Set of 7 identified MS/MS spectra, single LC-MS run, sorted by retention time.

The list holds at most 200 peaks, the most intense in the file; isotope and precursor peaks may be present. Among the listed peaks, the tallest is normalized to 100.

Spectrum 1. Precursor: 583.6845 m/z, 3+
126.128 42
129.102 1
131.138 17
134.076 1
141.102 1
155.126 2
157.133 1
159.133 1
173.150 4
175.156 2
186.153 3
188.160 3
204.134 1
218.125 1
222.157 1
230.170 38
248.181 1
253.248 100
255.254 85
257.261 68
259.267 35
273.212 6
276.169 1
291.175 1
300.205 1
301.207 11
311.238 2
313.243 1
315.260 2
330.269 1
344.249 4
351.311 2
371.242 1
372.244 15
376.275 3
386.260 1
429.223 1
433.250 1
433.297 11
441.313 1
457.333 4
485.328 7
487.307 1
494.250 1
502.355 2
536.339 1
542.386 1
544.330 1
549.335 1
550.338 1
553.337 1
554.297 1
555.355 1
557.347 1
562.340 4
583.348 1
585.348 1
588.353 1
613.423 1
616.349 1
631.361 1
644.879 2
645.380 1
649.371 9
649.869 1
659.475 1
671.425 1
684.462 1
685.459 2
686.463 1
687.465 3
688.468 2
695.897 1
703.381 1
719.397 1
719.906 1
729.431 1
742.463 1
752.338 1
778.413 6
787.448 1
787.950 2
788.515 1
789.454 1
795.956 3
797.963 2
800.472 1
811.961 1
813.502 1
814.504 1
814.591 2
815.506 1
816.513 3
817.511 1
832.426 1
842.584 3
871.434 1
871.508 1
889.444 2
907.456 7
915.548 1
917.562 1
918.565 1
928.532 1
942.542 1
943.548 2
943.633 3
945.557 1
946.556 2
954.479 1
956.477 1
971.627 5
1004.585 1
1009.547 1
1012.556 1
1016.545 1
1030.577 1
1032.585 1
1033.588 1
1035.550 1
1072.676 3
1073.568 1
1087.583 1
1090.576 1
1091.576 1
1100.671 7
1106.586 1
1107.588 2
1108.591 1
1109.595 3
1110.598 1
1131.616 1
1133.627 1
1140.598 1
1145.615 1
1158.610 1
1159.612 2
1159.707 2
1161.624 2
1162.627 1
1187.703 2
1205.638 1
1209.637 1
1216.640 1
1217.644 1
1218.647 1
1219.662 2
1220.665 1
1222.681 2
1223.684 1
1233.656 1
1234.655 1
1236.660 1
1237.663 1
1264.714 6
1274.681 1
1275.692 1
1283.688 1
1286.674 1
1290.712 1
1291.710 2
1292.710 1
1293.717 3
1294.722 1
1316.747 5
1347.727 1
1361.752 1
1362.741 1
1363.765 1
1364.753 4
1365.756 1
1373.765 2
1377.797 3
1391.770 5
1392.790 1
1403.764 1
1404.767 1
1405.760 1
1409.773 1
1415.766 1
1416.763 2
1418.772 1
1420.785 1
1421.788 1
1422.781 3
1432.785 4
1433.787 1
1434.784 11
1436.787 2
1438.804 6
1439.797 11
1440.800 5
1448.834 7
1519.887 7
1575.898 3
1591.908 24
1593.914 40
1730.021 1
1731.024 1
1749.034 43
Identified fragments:
reporter: 126.13
reporter: 131.14
intact tag: 230.17
a1: 273.21
b1: 301.21
a2: 344.25
b2: 372.24
y1: 376.28
y2: 433.30
a3: 457.33
b3: 485.33
y3-H2O: 544.33
y3: 562.34
b7-H2O++: 585.35
y4-H2O: 631.36
y4: 649.37
y5: 778.41
a4: 814.59
b4: 842.58
y6-H2O: 889.44
y6: 907.46
a5: 943.63
b5: 971.63
a6: 1072.68
b6: 1100.67
a7: 1159.71
b7: 1187.70
y7: 1264.71
b8: 1316.75
b9: 1373.77
y8: 1377.80
y9: 1448.83
prec: 1749.03
Rank 1: [+229.1629]-AAIK[+229.1629]EESEGK[+229.1629] (confidence 99%)
Chemical formula: C68[13C]12H136N15[15N]3O24 | Monoisotopic mass: 1748.0288 Da | Intensity explained: 34%

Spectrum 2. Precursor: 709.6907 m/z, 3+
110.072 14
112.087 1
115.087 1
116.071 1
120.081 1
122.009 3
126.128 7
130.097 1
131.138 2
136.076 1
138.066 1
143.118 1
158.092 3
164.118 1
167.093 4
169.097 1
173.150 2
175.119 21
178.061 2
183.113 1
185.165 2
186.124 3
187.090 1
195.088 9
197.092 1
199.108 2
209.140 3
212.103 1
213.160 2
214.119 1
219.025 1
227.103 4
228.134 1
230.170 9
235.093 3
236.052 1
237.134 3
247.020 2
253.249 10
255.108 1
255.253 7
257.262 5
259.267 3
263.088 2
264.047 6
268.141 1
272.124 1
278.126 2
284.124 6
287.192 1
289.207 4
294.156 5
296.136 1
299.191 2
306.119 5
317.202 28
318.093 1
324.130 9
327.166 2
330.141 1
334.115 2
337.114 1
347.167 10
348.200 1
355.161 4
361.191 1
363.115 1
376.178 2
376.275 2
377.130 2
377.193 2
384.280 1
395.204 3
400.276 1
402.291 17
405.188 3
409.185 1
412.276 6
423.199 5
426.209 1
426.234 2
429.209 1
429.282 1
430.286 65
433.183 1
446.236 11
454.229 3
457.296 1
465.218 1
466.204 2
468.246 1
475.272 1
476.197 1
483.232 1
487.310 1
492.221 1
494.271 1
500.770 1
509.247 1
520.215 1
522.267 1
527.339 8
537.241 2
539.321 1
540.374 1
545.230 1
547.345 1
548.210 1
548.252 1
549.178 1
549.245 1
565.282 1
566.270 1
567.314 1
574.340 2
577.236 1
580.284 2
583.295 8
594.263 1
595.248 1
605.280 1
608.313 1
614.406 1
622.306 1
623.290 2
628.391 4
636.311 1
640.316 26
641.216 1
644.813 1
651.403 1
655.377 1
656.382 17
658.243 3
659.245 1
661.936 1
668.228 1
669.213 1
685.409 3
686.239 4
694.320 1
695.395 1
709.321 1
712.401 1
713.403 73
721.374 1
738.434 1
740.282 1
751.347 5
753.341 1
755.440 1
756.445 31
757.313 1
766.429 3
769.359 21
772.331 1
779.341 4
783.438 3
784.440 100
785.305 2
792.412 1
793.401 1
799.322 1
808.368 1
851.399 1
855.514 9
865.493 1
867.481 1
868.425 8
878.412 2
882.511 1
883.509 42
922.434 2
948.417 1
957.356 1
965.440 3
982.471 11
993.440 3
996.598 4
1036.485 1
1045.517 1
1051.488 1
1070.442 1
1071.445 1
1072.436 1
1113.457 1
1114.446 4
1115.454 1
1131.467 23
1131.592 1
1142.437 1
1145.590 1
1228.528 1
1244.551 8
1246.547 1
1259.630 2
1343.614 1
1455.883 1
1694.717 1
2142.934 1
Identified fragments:
imm. H: 110.07
imm. R-NH3: 112.09
reporter: 126.13
reporter: 131.14
y1-NH3: 158.09
int GH-CO: 167.09
y1: 175.12
int VI-CO: 185.17
int NV-CO: 186.12
int GH: 195.09
int PE-CO: 199.11
int HV-CO: 209.14
int VI: 213.16
int NV: 214.12
int PE: 227.10
int GAV: 228.13
intact tag: 230.17
int IC[+45.9877]-CO: 235.09
int C[+45.9877]N-CO: 236.05
int HV: 237.13
int IC[+45.9877]: 263.09
int C[+45.9877]N: 264.05
int VGD: 272.12
int PEG: 284.12
a1: 289.21
int GHV: 294.16
int EGH-H2O: 306.12
b1: 317.20
int EGH: 324.13
y3-NH3: 330.14
y3: 347.17
int PEGA: 355.16
int C[+45.9877]NV: 363.12
y7-H2O++: 376.18
int IC[+45.9877]N: 377.13
a2: 402.29
int HVGD: 409.19
b2-H2O: 412.28
int VEGH: 423.20
y4-NH3: 429.21
b2: 430.29
y4: 446.24
int PEGAV: 454.23
int VIC[+45.9877]N: 476.20
b3: 527.34
y5-H2O: 565.28
y5-NH3: 566.27
int PEGAVI: 567.31
y5: 583.30
y6-H2O: 622.31
y6-NH3: 623.29
y6: 640.32
b4: 656.38
a5: 685.41
b5-H2O: 695.40
b5: 713.40
y7-H2O: 751.35
a6: 756.45
b6-H2O: 766.43
y7: 769.36
b6: 784.44
y8-NH3: 851.40
a7: 855.51
b7-H2O: 865.49
y8: 868.43
b7: 883.51
y9-NH3: 965.44
y9: 982.47
b8: 996.60
y10-H2O: 1113.46
y10-NH3: 1114.45
y10-NH3 M+1: 1115.45
y10: 1131.47
b9: 1145.59
y11: 1244.55
b10: 1259.63
y12: 1343.61
Rank 1: [+229.1629]-SIPEGAVIC[+45.9877]NVEGHVGDR (confidence 90%)

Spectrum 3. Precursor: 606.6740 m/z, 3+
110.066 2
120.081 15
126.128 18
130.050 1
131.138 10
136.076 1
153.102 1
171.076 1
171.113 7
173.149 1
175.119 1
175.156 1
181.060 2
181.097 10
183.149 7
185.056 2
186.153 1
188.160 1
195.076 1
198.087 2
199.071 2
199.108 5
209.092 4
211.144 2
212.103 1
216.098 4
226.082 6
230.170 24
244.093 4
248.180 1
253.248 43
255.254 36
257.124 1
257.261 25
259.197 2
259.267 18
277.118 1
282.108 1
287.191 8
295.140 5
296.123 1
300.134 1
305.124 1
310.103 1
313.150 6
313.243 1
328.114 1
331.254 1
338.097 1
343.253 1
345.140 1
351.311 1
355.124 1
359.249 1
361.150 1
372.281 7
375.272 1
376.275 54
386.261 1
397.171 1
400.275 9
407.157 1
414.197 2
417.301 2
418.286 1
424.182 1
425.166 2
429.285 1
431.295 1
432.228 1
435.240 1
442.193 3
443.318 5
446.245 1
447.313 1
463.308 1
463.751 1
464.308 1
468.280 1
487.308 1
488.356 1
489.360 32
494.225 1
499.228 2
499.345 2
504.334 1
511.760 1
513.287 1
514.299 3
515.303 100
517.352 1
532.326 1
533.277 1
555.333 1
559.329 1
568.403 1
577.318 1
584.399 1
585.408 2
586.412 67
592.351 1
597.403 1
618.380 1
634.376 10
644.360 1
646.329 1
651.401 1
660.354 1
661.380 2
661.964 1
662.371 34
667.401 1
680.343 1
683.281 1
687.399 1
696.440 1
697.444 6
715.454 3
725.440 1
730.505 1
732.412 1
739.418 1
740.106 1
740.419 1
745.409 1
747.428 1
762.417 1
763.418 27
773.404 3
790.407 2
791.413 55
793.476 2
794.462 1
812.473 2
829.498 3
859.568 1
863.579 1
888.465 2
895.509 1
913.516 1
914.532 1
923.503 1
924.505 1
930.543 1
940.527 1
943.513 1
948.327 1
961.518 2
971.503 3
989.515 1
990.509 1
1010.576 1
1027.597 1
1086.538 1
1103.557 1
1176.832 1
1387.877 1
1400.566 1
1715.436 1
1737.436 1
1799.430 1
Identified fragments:
imm. F: 120.08
reporter: 126.13
reporter: 131.14
int PT-CO: 171.11
int PT-H2O: 181.10
int PL-CO: 183.15
int TN-H2O: 198.09
int PT: 199.11
int PL: 211.14
int TN: 216.10
int NE-H2O: 226.08
intact tag: 230.17
int NE: 244.09
a1: 259.20
int FE: 277.12
b1: 287.19
int PTN-H2O: 295.14
int PTN: 313.15
int TNE: 345.14
y1-NH3: 359.25
a2: 372.28
y1: 376.28
b2: 400.28
y9+++: 435.24
int EPTN: 442.19
a3: 487.31
y2: 489.36
y7++: 514.30
b3: 515.30
y3-H2O: 568.40
y3: 586.41
a4: 634.38
b4-H2O: 644.36
b4: 662.37
y4-H2O: 697.44
y4: 715.45
a5: 763.42
b5-H2O: 773.40
b5: 791.41
y5-NH3: 812.47
y5: 829.50
b6: 888.47
y6-NH3: 913.52
y6: 930.54
a7: 961.52
b7-H2O: 971.50
b7: 989.52
y7-NH3: 1010.58
y7: 1027.60
b8-NH3: 1086.54
b8: 1103.56
Rank 1: [+229.1629]-GLDFEPTNEPLK[+229.1629] (confidence 99%)
Chemical formula: C77[13C]8H134N16[15N]2O25 | Monoisotopic mass: 1816.9977 Da | Intensity explained: 72%

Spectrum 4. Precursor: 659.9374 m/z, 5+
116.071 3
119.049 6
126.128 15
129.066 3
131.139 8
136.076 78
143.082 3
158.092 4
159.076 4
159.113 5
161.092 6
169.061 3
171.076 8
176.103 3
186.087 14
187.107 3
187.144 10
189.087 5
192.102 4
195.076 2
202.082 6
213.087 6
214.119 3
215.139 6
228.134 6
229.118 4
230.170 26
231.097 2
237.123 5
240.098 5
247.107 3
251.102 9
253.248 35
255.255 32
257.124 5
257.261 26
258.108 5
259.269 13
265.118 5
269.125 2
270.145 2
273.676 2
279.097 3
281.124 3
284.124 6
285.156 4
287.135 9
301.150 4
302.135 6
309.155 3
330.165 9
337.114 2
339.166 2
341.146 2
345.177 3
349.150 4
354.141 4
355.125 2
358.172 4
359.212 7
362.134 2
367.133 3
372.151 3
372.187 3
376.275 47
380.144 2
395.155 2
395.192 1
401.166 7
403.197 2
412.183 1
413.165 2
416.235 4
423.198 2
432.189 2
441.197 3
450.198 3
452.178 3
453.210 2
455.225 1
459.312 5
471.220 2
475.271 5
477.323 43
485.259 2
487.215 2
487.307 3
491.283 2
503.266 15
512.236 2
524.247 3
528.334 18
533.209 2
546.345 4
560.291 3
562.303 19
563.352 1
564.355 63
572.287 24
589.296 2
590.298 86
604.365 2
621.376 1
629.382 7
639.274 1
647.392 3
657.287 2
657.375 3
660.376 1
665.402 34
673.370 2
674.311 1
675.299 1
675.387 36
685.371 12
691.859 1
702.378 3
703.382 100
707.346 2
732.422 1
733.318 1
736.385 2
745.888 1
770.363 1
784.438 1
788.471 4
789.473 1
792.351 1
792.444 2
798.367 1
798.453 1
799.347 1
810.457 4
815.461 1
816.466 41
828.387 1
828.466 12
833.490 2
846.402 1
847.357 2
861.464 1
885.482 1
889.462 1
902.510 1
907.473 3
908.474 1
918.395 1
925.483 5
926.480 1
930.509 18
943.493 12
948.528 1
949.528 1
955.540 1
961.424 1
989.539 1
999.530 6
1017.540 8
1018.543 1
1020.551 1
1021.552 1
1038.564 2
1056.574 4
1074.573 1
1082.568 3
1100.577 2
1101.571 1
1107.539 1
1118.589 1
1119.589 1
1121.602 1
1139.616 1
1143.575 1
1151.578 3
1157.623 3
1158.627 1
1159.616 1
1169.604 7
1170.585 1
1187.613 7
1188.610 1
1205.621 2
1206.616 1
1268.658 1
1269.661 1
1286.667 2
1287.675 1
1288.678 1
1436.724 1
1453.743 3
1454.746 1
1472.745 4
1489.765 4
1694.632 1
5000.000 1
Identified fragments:
reporter: 126.13
reporter: 131.14
imm. Y: 136.08
int NA-CO: 158.09
int TG: 159.08
int SV-CO: 159.11
int ST-CO: 161.09
int ST-H2O: 171.08
int NA: 186.09
int SV: 187.11
int TL-CO: 187.14
int ST: 189.09
int NS: 202.08
int ET-H2O: 213.09
int VN: 214.12
int TL: 215.14
int IN: 228.13
int LD: 229.12
intact tag: 230.17
int ET: 231.10
int YT-CO: 237.12
int YT-H2O: 247.11
int DY-CO: 251.10
int GQA: 257.12
int YT: 265.12
int TGQ-H2O: 269.13
y3-H2O++: 273.68
int DY: 279.10
int AET-H2O: 284.12
int VNA: 285.16
int TGQ: 287.14
int SVN: 301.15
int AET: 302.14
int TLD: 330.17
int GSSI: 345.18
int NAY: 349.15
int TGQA: 358.17
b1: 359.21
int DYT-H2O: 362.13
int SVNA: 372.19
y1: 376.28
int DYT: 380.14
b2: 416.24
int NAYT: 450.20
y2-H2O: 459.31
a3: 475.27
y2: 477.32
b3-H2O: 485.26
b3: 503.27
y3-H2O: 546.35
a4: 562.30
y3: 564.36
b4-H2O: 572.29
b4: 590.30
y4-H2O: 647.39
y4: 665.40
a5: 675.39
b5-H2O: 685.37
b5: 703.38
a6: 788.47
a6 M+1: 789.47
b6-H2O: 798.45
y5-H2O: 810.46
b6: 816.47
y5: 828.47
a7: 902.51
y6-H2O: 925.48
y6-H2O M+1: 926.48
b7: 930.51
y6: 943.49
a8: 989.54
b8-H2O: 999.53
b8: 1017.54
b8 M+1: 1018.54
y7-H2O: 1038.56
y7: 1056.57
b9-H2O: 1100.58
b9-H2O M+1: 1101.57
b9: 1118.59
b9 M+1: 1119.59
y8-H2O: 1139.62
y8: 1157.62
y8 M+1: 1158.63
b10-H2O: 1187.61
b10-H2O M+1: 1188.61
b10: 1205.62
b10 M+1: 1206.62
y9-H2O: 1268.66
y9-H2O M+1: 1269.66
y9: 1286.67
y9 M+1: 1287.68
y9 M+2: 1288.68
b13-NH3: 1472.75
b13: 1489.77
Rank 1: [+229.1629]-EGSSIINSTSVNAYTGQAETLDYTSTK[+229.1629] (confidence 99%)
Chemical formula: C135[13C]8H229N33[15N]2O53 | Monoisotopic mass: 3294.6509 Da | Intensity explained: 76%

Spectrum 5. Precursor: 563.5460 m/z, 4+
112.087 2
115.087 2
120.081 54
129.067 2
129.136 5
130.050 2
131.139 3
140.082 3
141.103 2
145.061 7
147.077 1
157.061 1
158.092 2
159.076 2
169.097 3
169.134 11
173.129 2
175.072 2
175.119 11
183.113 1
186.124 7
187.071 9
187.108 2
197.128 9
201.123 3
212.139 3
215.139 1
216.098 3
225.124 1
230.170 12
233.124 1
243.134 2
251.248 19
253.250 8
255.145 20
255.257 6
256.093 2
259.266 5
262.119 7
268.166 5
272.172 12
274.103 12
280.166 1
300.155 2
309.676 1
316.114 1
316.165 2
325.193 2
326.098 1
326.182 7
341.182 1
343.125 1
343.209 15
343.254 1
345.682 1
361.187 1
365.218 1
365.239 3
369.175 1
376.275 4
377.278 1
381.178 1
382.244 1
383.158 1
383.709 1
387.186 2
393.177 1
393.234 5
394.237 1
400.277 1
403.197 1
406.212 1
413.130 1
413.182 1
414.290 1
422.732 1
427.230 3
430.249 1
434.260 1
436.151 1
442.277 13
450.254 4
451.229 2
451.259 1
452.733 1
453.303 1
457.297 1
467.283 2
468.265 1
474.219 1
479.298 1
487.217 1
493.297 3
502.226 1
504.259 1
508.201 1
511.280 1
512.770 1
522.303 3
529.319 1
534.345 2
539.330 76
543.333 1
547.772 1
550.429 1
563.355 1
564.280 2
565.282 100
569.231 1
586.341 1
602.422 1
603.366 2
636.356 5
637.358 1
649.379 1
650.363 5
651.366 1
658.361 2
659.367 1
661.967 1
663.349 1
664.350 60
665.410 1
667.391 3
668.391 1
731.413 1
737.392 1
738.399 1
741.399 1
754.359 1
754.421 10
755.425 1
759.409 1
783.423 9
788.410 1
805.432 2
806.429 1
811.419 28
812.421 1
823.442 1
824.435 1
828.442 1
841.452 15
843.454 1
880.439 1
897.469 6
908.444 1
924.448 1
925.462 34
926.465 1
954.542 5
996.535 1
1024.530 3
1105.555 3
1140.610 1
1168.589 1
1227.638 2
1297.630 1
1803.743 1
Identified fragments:
imm. R-NH3: 112.09
imm. F: 120.08
reporter: 129.14
reporter: 131.14
int AP-CO: 141.10
int SG: 145.06
int SS-CO: 147.08
int SS-H2O: 157.06
y1-NH3: 158.09
int GE-CO: 159.08
int AP: 169.10
int PV-CO: 169.13
int LS-CO: 173.13
int SS: 175.07
y1: 175.12
int LS-H2O: 183.11
int GE: 187.07
int VS: 187.11
int PV: 197.13
int LS: 201.12
int EL-CO: 215.14
int SQ: 216.10
int EL-H2O: 225.12
intact tag: 230.17
int EL: 243.13
y2-NH3: 255.15
int SGE-H2O: 256.09
int FN: 262.12
int PVA: 268.17
y2: 272.17
int SGE: 274.10
int GEL: 300.16
y3-NH3: 326.18
y3: 343.21
int VFN: 361.19
int PVAP: 365.22
a1: 365.24
int SGEL: 387.19
b1: 393.23
b1 M+1: 394.24
y4: 442.28
b2: 450.25
y17++++: 451.23
b2 M+1: 451.26
y5-NH3: 522.30
y5: 539.33
b3: 565.28
a4: 636.36
a4 M+1: 637.36
y6-NH3: 650.36
y6-NH3 M+1: 651.37
b4: 664.35
y6: 667.39
y6 M+1: 668.39
y7-NH3: 737.39
y7-NH3 M+1: 738.40
y7: 754.42
y7 M+1: 755.43
a5: 783.42
b5: 811.42
b5 M+1: 812.42
y8-H2O: 823.44
y8: 841.45
a6: 897.47
b6-NH3: 908.44
b6: 925.46
b6 M+1: 926.47
y9: 954.54
a7: 996.54
b7: 1024.53
y11: 1140.61
b9: 1168.59
y12: 1227.64
b10: 1297.63
Rank 1: [+229.1629]-YGDVFNVSGELSSQPVAPR (confidence 99%)
Chemical formula: C97[13C]4H156N25[15N]O32 | Monoisotopic mass: 2250.1484 Da | Intensity explained: 82%

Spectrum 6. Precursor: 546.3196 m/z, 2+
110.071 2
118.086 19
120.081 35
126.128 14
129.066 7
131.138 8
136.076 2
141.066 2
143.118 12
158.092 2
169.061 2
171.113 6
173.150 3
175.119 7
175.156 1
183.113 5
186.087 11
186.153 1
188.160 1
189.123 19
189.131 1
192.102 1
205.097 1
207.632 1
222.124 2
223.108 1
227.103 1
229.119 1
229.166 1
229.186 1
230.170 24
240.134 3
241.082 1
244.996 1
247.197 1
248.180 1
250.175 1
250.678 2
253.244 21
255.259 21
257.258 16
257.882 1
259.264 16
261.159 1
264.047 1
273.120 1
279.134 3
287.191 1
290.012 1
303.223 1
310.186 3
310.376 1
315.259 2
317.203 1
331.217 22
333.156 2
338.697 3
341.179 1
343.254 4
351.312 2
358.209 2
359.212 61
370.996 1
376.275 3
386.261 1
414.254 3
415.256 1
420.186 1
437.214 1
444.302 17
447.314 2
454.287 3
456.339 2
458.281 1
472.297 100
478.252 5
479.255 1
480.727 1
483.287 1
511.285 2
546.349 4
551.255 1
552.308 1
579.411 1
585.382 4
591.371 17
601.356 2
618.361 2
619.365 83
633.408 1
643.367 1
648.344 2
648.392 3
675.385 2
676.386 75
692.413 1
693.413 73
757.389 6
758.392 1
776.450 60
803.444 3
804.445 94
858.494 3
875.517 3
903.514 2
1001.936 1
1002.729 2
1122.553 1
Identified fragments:
y1: 118.09
imm. F: 120.08
reporter: 126.13
reporter: 131.14
int GQ-CO: 158.09
y2-H2O: 171.11
int GQ: 186.09
y2: 189.12
int FG: 205.10
intact tag: 230.17
int LF: 261.16
a1: 331.22
int FGQ: 333.16
b1: 359.21
a2: 444.30
b2-H2O: 454.29
b2: 472.30
a3: 591.37
b3-H2O: 601.36
b3: 619.37
a4: 648.39
b4: 676.39
a5: 776.45
b5: 804.45
a6: 875.52
b6: 903.51
Rank 1: [+229.1629]-ELFGQVAV (confidence 98%)
Chemical formula: C48[13C]4H83N10[15N]O14 | Monoisotopic mass: 1090.6226 Da | Intensity explained: 69%

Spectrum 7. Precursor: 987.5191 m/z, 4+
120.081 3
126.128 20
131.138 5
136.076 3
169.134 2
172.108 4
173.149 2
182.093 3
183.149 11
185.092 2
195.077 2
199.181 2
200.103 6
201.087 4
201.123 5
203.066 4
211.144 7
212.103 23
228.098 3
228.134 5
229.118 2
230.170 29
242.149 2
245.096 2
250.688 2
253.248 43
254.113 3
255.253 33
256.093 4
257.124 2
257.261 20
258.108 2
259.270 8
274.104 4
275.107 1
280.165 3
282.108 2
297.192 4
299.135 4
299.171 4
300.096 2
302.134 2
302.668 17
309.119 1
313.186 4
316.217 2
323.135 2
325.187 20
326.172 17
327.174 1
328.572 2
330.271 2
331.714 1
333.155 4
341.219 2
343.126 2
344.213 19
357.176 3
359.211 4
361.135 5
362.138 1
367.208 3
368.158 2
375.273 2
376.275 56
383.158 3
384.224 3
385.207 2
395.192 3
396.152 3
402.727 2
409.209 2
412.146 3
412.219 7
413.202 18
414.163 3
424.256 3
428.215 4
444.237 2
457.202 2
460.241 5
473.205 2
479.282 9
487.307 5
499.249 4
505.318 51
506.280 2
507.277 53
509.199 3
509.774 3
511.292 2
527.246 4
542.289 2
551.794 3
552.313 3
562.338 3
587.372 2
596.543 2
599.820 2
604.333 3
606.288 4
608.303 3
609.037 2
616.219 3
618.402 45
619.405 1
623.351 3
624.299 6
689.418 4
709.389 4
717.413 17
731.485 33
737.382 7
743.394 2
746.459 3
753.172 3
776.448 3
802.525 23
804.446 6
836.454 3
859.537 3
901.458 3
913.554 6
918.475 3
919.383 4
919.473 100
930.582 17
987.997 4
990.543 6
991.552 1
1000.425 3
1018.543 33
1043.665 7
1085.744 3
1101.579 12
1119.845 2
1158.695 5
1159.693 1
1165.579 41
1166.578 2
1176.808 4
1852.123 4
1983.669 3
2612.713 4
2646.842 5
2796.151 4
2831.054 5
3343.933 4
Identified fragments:
reporter: 126.13
reporter: 131.14
imm. Y: 136.08
int QA-CO: 172.11
int PL-CO: 183.15
int SP: 185.09
int QA: 200.10
int AE: 201.09
int LS: 201.12
int SD: 203.07
int PL: 211.14
int PN: 212.10
int NI: 228.13
int LD: 229.12
intact tag: 230.17
int IQ: 242.15
int M[+15.9949]P: 245.10
int EGS-H2O: 256.09
int AEG: 258.11
int EGS: 274.10
int EGS M+1: 275.11
int SPN: 299.14
int VQA: 299.17
int SDV: 302.13
int IQA: 313.19
a1: 316.22
int PNI: 325.19
int PLD: 326.17
int PLD M+1: 327.17
int IVQ: 341.22
b1: 344.21
int DIQ: 357.18
int EGSS: 361.14
int DVM[+15.9949]: 362.14
y1: 376.28
int SPNI: 412.22
int PLSD: 413.20
int DSPN: 414.16
int PNIV: 424.26
int ADIQ: 428.22
int M[+15.9949]PLD: 473.21
a2: 479.28
y2-H2O: 487.31
y2: 505.32
b2: 507.28
int PNIVQ: 552.31
b3: 604.33
y3: 618.40
y3 M+1: 619.41
int PNIVQA: 623.35
int PLDSPN: 624.30
a4: 689.42
b4: 717.41
y4: 731.49
a5: 776.45
y5: 802.53
b5: 804.45
b6-H2O: 901.46
y6-NH3: 913.55
b6: 919.47
y6: 930.58
a7: 990.54
a7 M+1: 991.55
b7: 1018.54
y7: 1043.67
b8-CH4SO: 1101.58
y8: 1158.70
y8 M+1: 1159.69
b8: 1165.58
b8 M+1: 1166.58
Rank 1: [+229.1629]-NYPLSDVM[+15.9949]PLDSPNIVQAAEGSSSADIQALLEK[+229.1629] (confidence 99%)
Chemical formula: C166[13C]8H282N40[15N]2O59S | Monoisotopic mass: 3946.0287 Da | Intensity explained: 71%

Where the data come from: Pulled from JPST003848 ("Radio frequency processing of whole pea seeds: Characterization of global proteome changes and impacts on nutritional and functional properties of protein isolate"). The sample material stems from Lathyrus oleraceus subsp. oleraceus. Experimental condition: material: seed protein isolate. Cleaved with trypsin. For these measurements the instrument was Q Exactive.